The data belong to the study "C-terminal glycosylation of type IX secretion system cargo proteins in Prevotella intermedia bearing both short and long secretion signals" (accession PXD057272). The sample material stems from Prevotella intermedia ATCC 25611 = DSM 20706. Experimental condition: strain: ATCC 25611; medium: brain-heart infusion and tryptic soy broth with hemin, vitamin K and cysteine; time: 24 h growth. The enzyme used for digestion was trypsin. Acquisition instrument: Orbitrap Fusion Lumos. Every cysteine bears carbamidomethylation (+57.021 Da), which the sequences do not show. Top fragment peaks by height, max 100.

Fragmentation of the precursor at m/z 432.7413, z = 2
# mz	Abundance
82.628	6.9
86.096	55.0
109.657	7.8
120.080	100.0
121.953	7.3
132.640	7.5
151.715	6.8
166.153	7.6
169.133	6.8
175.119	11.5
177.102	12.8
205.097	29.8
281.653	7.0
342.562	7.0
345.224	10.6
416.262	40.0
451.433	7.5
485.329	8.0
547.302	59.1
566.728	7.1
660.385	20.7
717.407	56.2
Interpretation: FGLMAGLR 0.99
Mods: none | Chemical formula: C39H65N11O9S | Calculated monoisotopic mass: 863.4687 Da | Precursor error: -0.8 ppm | Explained intensity: 82% | Cleavages seen: 6 of 7 | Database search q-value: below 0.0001 | Order not shown by the fragments: G6-L7
Annotation: [(86.10, "immonium L/I"), (120.08, "immonium F"), (175.12, "y1"), (177.10, "a2"), (205.10, "b2"), (345.22, "y3"), (416.26, "y4"), (547.30, "y5"), (660.39, "y6"), (717.41, "y7")]